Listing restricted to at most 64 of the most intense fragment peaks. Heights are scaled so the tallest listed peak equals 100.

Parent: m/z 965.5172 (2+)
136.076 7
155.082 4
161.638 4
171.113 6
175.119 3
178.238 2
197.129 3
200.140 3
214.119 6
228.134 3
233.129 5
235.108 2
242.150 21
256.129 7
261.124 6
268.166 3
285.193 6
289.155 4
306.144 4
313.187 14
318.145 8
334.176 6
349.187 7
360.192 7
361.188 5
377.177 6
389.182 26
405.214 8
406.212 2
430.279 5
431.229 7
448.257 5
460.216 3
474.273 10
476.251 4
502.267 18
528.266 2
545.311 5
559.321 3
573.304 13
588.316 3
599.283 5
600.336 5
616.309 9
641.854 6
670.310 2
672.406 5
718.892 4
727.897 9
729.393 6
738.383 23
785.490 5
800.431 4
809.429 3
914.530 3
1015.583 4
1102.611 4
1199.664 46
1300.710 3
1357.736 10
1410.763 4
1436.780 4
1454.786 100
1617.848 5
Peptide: VAAAYPGTPSTEIIEALAR - 0.99
Mass error: -0.5 ppm
Bond coverage: 15 of 18
Order not fixed by the main ion series: V1-A2, A16-A18
Peak annotations: 1454.786: y14, 1199.664: y11, 389.182: int(AYPG), 242.150: b3, 313.187: b4, 573.304: b6, 1357.736: y13, 727.897: y14^2, 318.145: int(YPG), 136.076: imm Y, 256.129: int(PGT), 285.193: a4, 214.119: int(AAA), 261.124: int(YP), 641.854: y12-H2O^2, 171.113: b2, 1617.848: y15, 448.257: a5, 785.490: y7, 545.311: a6, 430.279: y4, 672.406: y6, 233.129: int(YP-CO), 600.336: y11^2, 1436.780: y14-H2O, 718.892: y14-H2O^2, 1102.611: y10, 306.144: int(AAY), 1015.583: y9, 476.251: b5, 800.431: y15-H2O^2, 155.082: int(PG), 175.119: y1, 914.530: y8, 809.429: y15^2, 1300.710: y12, 559.321: y5, 528.266: int(PSTEI), 235.108: int(AY)

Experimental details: organism=Moorella thermoacetica ATCC 39073. Digestion protease: trypsin. Fragmentation was carried out by HCD, with Orbitrap Fusion Lumos as the instrument.